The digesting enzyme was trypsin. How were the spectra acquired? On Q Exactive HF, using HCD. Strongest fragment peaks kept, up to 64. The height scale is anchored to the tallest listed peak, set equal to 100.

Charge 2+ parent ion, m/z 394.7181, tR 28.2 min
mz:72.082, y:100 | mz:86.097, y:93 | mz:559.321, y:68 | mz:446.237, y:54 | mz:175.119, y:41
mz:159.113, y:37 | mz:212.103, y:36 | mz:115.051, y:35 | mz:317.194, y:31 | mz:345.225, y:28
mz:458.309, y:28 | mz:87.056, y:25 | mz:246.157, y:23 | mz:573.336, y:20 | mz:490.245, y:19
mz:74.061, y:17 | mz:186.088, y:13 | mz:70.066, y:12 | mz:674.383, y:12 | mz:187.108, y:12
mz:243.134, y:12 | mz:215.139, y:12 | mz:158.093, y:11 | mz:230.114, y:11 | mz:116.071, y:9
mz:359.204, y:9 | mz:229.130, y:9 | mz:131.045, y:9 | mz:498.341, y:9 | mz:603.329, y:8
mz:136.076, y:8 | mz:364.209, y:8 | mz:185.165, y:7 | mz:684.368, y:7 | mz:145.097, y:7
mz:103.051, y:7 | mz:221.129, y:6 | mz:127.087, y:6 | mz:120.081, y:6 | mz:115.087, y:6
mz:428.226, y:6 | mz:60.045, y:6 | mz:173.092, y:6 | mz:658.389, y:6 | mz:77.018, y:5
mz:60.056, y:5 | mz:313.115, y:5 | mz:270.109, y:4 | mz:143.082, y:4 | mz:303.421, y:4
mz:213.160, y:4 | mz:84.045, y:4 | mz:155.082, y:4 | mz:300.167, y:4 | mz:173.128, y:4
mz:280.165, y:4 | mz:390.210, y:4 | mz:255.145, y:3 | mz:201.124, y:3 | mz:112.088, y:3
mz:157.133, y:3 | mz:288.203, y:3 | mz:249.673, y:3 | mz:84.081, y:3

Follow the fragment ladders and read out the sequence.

For the precursor at m/z 394.7181 in charge state 2+, the neutral mass is 787.422 Da.

We read the y series from the C-terminus, starting from water plus a proton (19.018):
y1 175.119: +156.101 = R
y2 246.157: +71.038 = A
y3 345.225: +99.068 = V
y4 458.309: +113.084 = L/I
y5 573.336: +115.027 = D
y6 674.383: +101.047 = T
Step from the last y ion to MH+: 114.05 = maybe N, or G + G

What the steps support is {114.05}TDLVAR; they leave the rest open. I and L are not distinguished.

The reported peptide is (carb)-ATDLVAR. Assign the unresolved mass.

(carb)-A accounts for the 114.05 gap (calc. 114.043).
Calculated mass 787.419 Da; observed 787.422 Da.

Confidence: very likely
Ion assignments:
72.082,Imm-V
74.061,Imm-T
86.097,Imm-L/I
87.056,a1
112.088,Imm-R-NH3
115.051,b1
158.093,y1-NH3
175.119,y1
185.165,int. LV-CO
213.160,int. LV
229.130,y2-NH3
246.157,y2
313.115,b3-H2O
345.225,y3
458.309,y4
573.336,y5
674.383,y6